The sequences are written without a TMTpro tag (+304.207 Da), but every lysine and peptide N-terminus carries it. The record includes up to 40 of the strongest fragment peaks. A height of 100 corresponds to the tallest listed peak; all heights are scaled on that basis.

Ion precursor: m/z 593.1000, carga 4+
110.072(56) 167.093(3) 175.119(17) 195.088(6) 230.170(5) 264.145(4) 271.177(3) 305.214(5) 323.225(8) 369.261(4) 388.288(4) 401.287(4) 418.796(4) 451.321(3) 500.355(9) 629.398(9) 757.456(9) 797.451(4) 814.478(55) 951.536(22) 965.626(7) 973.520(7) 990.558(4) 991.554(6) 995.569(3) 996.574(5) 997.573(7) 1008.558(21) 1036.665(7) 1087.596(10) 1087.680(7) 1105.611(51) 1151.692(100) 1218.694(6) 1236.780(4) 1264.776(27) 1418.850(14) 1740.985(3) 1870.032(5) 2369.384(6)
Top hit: KVEADIPGHGQEVLIR
ID confidence: 0.99
Molecular formula: C93[13C]14H179N25[15N]4O30; Monoisotopic mass: 2368.3724 Da; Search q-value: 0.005; Species: Homo sapiens; Measured neutral mass: 2368.371 Da; Cleavage: one end was not made by the enzyme
Matched peaks: y1 = 175.119; y3 = 401.287; y4 = 500.355; y5 = 629.398; y6 = 757.456; y7 = 814.478; y8 = 951.536; y9 = 1008.558; y10 = 1105.611; y11 = 1218.694; b1++ = 369.261; b2++ = 418.796; b3 = 965.626; b4 = 1036.665; b5 = 1151.692; b6 = 1264.776; b8 = 1418.850; b11 = 1740.985; b12 = 1870.032; y2-NH3 = 271.177; y7-NH3 = 797.451; y10-H2O = 1087.596; a6 = 1236.780; parent = 2369.384; GH-CO internal = 167.093; GH internal = 195.088; imm(H) = 110.072; cleaved tag = 305.214

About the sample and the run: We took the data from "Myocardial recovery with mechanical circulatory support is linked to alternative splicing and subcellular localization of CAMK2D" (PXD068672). Organism(s): Homo sapiens. The sample: material: left ventricular myocardium. Proteins were cut into peptides with trypsin. Data acquired on Q Exactive HF-X. Peaks come from MaxQuant's processed lists, in which most multiply charged fragments are given as 1+.